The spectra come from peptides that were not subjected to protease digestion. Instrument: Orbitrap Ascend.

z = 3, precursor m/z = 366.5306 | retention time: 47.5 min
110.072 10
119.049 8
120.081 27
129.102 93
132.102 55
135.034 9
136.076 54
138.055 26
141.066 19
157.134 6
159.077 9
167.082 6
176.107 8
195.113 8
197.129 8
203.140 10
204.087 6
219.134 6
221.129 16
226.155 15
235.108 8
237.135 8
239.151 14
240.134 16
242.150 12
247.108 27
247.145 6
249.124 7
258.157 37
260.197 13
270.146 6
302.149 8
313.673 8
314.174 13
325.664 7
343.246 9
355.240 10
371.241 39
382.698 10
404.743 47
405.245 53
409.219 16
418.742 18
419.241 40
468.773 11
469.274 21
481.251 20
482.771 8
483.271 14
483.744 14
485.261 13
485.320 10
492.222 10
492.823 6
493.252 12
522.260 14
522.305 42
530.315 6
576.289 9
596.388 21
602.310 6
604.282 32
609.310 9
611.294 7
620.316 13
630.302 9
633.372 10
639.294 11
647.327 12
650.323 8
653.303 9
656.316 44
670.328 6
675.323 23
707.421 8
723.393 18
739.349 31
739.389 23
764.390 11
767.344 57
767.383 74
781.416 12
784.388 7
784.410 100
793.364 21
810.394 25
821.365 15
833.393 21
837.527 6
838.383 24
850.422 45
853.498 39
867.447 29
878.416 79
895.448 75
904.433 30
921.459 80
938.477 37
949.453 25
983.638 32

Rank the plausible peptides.
KYGRDFQAI [very strong]

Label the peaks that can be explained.
120.081  imm(F)
132.102  y1
136.076  imm(Y)
203.140  y2
302.149  b5-NH3++
314.174  y3-NH3
483.744  b8++
492.222  int. YGRD
602.310  b5-H2O
620.316  b5
739.389  a6
767.383  b6
867.447  a7
878.416  b7-NH3
895.448  b7
949.453  b8-NH3

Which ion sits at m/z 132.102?
m/z 132.102 is y1: the last residue (I), charge 1+.

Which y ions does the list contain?
y1 and y2.

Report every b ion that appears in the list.
b5, b6, b7 and b8.